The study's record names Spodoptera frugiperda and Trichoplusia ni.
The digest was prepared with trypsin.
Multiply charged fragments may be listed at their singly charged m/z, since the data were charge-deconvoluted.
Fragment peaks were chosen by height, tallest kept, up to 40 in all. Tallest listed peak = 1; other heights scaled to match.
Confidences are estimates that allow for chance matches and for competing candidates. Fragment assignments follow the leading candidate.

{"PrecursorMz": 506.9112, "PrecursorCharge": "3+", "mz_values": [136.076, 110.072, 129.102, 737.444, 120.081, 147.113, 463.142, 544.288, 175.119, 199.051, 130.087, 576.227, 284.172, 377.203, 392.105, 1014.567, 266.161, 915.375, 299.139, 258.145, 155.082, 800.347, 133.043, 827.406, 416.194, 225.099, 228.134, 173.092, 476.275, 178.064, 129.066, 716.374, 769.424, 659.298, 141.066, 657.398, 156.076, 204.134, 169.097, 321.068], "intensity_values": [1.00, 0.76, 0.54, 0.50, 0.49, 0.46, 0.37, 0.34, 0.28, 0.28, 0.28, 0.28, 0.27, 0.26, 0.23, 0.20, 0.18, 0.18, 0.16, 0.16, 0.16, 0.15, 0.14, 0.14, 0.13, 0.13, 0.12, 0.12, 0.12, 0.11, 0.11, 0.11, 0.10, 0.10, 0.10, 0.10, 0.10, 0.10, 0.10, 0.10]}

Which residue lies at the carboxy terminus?
The residue is lysine (K).

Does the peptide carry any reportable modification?
Yes, modified as follows: carbamidomethylation on C1 and carbamidomethylation on C2.

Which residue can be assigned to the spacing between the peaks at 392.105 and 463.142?
Gap of 71.037 observed, consistent with residue mass 71.037 for alanine (A).

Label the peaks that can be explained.
  110.072 imm(H)
  129.102 y1-H2O
  130.087 y1-NH3
  133.043 a1
  136.076 imm(Y)
  147.113 y1
  155.082 internal AT-H2O
  173.092 internal AT
  228.134 internal VQ
  266.161 y2-H2O
  284.172 y2
  321.068 b2
  392.105 b3
  416.194 internal C[Carbamidomethyl]AAL
  463.142 b4
  544.288 y4
  576.227 b5
  716.374 y6
  827.406 y7-NH3

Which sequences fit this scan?
C[Carbamidomethyl]C[Carbamidomethyl]AALVQATPYHK
Assignment confidence: 99%

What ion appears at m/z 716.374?
The peak at m/z 716.374 is assigned to y6, which represents the last 6 residues (ATPYHK), charge 1+.

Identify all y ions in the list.
y1, y2, y4 and y6.

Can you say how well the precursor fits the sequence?
The m/z calculates to 506.9112, so the error is -0.1 ppm.